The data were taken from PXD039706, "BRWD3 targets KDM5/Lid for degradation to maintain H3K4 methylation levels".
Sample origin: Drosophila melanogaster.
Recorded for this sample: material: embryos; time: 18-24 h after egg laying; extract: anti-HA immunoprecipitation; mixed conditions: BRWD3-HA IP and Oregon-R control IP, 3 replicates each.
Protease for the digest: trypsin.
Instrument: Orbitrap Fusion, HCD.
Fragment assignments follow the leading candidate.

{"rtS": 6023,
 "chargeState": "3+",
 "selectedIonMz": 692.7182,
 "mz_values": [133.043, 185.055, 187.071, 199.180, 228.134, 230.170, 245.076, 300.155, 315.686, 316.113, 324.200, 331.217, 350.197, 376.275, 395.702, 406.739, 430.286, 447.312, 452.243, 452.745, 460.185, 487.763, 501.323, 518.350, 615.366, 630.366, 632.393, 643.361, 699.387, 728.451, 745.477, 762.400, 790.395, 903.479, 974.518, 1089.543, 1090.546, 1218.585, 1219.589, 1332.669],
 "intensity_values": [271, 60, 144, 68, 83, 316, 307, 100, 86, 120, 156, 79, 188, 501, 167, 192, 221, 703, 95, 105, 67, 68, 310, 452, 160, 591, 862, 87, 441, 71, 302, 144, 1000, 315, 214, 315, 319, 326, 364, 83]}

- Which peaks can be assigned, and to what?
  y1 +K[TMT6plex] (376.275); y2 +A (447.312); y3 +A (518.350); y4 +N (632.393); y5 +I (745.477); b1 +[TMT6plex]-T (331.217); b2 +V (430.286); b3 +A (501.323); b4 +E (630.366); b5 +C[Carbamidomethyl] (790.395); b6 +L (903.479); b7 +A (974.518); b8 +D (1089.543); b9 +E (1218.585); y4-NH3 (615.366); y5-NH3 (728.451); a5 (762.400); int(AD) (187.071); int(IN) (228.134); int(DE) (245.076); int(VAE) (300.155); int(ADE) (316.113); int(VAEC[Carbamidomethyl]) (460.185); immonium C(cam) (133.043); tag ion (230.170); b8 isotope (1090.546); b9 isotope (1219.589)

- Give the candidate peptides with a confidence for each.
  [TMT6plex]-TVAEC[Carbamidomethyl]LADELINAAK[TMT6plex], probability 99%

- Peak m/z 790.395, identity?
  It is b5 at m/z 790.395: the first 5 residues (TVAEC), charge 1+.

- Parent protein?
  Small ribosomal subunit protein uS7B (RpS5b, Q9VFE4), residues 194 to 208.

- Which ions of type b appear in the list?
  b1, b2, b3, b4, b5, b6, b7, b8 and b9.

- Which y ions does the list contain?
  y1, y2, y3, y4 and y5.